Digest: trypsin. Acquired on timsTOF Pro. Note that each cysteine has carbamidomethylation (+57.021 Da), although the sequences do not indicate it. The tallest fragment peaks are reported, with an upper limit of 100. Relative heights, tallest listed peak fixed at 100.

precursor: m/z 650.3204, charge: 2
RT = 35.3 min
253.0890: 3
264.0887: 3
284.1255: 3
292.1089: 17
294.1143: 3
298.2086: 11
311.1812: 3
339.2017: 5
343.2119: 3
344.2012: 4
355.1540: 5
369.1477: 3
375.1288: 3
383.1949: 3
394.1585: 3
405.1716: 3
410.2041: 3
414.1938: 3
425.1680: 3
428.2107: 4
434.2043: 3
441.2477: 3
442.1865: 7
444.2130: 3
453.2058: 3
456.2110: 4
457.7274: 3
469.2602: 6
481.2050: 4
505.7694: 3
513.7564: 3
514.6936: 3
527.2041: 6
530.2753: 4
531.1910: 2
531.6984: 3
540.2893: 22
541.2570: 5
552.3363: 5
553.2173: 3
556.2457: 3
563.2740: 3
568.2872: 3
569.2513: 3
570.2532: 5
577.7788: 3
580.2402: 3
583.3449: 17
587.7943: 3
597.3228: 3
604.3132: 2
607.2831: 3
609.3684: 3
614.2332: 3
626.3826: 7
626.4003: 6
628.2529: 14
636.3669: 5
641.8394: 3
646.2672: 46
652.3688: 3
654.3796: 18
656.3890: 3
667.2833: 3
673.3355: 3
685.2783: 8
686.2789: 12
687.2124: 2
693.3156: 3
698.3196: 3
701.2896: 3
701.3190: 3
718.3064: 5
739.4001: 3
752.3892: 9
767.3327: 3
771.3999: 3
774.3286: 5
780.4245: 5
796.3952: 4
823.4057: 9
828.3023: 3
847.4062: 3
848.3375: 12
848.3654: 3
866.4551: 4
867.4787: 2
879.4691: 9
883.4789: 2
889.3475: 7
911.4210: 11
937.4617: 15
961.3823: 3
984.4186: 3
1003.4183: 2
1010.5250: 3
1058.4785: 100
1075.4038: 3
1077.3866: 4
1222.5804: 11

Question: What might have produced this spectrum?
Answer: ALILDGAPDAASGE [0.99]

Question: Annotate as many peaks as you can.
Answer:
* 646.27 = y7
* 654.38 = b7
* 292.11 = y3
* 583.34 = b6
* 628.25 = y7-H2O
* 298.21 = b3
* 626.38 = a7
* 889.35 = y10
* 636.37 = b7-H2O
* 774.33 = y9
* 866.46 = b9
* 984.42 = y11-H2O